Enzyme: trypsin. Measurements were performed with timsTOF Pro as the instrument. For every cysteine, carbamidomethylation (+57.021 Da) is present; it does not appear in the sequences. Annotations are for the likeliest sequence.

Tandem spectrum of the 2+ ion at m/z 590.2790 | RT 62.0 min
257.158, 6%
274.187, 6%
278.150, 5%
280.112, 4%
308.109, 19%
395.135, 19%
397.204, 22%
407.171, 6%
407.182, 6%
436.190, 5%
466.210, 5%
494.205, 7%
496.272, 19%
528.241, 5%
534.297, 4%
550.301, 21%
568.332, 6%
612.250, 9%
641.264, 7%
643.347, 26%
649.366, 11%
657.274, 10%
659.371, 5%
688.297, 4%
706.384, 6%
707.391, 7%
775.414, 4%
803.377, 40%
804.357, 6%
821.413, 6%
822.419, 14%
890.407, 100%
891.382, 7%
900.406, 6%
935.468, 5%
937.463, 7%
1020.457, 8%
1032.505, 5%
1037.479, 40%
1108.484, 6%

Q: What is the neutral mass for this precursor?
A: Take the m/z, subtract 1.00728, multiply what remains by 2, and you get 1178.543 Da.

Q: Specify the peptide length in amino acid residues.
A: It has 10 residues.

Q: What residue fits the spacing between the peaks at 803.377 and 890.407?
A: The peaks are 87.030 apart, matching serine (S) with residue mass 87.032.

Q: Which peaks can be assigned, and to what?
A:
397.204  y_3
496.272  y_4
643.347  y_5
803.377  y_6
890.407  y_7
1037.479  y_8
1020.457  y_8-NH3
280.112  internal CF-CO
308.109  internal CF
494.205  internal SCFV

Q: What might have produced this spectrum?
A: AAFSCFVYSK (confident)

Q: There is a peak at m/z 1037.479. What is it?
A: The peak at m/z 1037.479 is the ion y_8, which here means the last 8 residues (FSCFVYSK), charge 1+.